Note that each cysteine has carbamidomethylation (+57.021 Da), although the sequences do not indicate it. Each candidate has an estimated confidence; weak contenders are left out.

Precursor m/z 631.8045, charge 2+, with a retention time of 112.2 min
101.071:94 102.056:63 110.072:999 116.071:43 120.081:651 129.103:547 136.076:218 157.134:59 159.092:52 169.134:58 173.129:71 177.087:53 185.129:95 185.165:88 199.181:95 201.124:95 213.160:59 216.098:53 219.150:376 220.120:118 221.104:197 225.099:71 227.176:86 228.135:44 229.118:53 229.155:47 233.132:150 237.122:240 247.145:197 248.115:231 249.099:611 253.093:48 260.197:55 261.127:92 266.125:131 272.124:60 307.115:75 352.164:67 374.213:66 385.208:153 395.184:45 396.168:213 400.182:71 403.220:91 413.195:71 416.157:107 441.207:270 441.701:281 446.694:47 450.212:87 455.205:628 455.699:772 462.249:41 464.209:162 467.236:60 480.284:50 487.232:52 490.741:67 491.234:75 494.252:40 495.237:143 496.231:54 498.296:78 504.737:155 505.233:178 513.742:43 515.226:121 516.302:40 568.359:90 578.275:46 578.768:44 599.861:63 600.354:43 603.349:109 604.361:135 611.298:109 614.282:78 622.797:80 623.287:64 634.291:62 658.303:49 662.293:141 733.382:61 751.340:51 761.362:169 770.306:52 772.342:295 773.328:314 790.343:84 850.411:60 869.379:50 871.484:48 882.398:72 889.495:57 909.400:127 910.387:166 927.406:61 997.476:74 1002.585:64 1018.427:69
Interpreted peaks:
y2+ +FA: 237.122
y6+: 751.340
y7+ +V: 850.411
y8+ +F: 997.476
b2+ +QH: 266.125
b3+ +F: 413.195
b6+ +VYD: 790.343
b7+ +H: 927.406
b7++: 464.209
b8++ +V: 513.742
b2-H2O+: 248.115
b2-NH3+: 249.099
b3-H2O+: 395.184
b3-NH3+: 396.168
b4-H2O+: 494.252
b4-NH3+: 495.237
b5-NH3+: 658.303
b6-H2O+: 772.342
b6-NH3+: 773.328
b7-H2O+: 909.400
b7-NH3+: 910.387
b7-H2O++: 455.205
b7-NH3++: 455.699
b8-H2O++: 504.737
b8-NH3++: 505.233
b9-H2O++: 578.275
b9-NH3++: 578.768
a1+: 101.071
prec-H2O++: 622.797
prec-NH3++: 623.287
internal FV-CO: 219.150
internal DH-CO: 225.099
internal FV: 247.145
internal DH: 253.093
internal DHV: 352.164
internal YDH: 416.157
internal VYDH: 515.226
imm. H: 110.072
imm. F: 120.081
imm. Y: 136.076
What it could be:
- QHFVYDHVFA (near certain)
Monoisotopic mass: 1261.5880 Da
Precursor error: +5.1 ppm
Share of listed intensity explained: 60%
Backbone bonds with an ion: 6 of 9
Source protein: Cerebellar degeneration-related protein 2 (CDR2, Q01850)
Species: Homo sapiens
Neutral mass: 1261.594 Da

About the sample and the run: Biological source: Homo sapiens. Sample details: material: glioblastoma cell line cells. Peptides were fragmented with HCD.